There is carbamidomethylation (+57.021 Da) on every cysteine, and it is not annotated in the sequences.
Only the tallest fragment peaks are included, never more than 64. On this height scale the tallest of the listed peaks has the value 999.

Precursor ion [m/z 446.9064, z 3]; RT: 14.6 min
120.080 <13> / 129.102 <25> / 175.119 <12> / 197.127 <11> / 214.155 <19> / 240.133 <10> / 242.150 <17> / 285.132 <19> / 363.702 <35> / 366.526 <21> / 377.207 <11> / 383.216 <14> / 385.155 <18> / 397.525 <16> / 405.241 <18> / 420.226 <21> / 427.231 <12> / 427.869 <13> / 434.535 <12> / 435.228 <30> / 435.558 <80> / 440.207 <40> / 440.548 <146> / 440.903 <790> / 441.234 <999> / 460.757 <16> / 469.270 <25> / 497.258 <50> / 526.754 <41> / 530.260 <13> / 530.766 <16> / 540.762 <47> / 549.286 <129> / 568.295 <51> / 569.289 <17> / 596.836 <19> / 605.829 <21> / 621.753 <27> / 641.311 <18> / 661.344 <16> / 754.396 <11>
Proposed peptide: QLCQKIANAHR (prob. 0.99)
Precursor mass error: -0.9 ppm; Intensity explained: 77%; Bonds covered: 8 of 10
Ions assigned: y1 at 175.12, a2 at 214.16, b2 at 242.15, y9(3+) at 366.53, b6-H2O(2+) at 377.21, y3 at 383.22, b3-NH3 at 385.16, y7(2+) at 405.24, precursor-H2O(3+) at 440.90, precursor-NH3(3+) at 441.23, y8-NH3(2+) at 460.76, y8(2+) at 469.27, y4 at 497.26, y9(2+) at 549.29, y5 at 568.30, y10(2+) at 605.83, b5-NH3 at 641.31, b6-NH3 at 754.40

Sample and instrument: The sample: run type: standard. Precursors were fragmented using HCD. No biological sample was used; the peptides were synthesised.